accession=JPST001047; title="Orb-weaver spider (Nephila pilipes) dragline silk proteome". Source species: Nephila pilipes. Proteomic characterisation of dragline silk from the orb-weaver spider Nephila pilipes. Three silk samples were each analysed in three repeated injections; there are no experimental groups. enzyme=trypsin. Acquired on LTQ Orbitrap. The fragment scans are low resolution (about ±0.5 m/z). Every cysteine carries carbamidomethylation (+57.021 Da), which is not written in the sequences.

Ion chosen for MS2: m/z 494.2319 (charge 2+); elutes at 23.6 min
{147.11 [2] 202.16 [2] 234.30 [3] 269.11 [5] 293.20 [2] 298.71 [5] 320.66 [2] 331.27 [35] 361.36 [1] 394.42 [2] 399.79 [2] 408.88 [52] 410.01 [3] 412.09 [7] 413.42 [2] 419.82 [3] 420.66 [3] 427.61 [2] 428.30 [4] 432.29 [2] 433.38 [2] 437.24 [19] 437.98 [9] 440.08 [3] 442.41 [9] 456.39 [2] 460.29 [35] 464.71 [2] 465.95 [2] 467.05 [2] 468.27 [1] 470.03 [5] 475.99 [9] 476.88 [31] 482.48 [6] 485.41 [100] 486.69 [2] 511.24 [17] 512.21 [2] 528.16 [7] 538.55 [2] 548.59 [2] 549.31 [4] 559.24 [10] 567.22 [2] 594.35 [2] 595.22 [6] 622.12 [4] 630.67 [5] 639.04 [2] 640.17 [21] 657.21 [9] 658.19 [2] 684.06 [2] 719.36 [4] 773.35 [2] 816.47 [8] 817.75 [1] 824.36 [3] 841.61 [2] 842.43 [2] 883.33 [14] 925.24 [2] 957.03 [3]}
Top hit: NGPCVEPSK
Match confidence: 99%
Formula: C40H66N12O15S
Mass error: +0.1 ppm
Matched intensity: 67%
Cleavages seen: 8 of 8
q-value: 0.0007
Taxon: Nephila pilipes
Fragment ions: 147.11 -> y1; 234.30 -> y2; 269.11 -> b3; 331.27 -> y3; 408.88 -> y7²⁺; 412.09 -> b4-NH3; 437.24 -> y8²⁺; 460.29 -> y4; 485.41 -> parent-H2O²⁺; 511.24 -> b5-NH3; 512.21 -> b5-NH3 isotope; 528.16 -> b5; 559.24 -> y5; 640.17 -> b6-NH3; 657.21 -> b6; 658.19 -> b6 isotope; 719.36 -> y6; 816.47 -> y7; 824.36 -> b8-NH3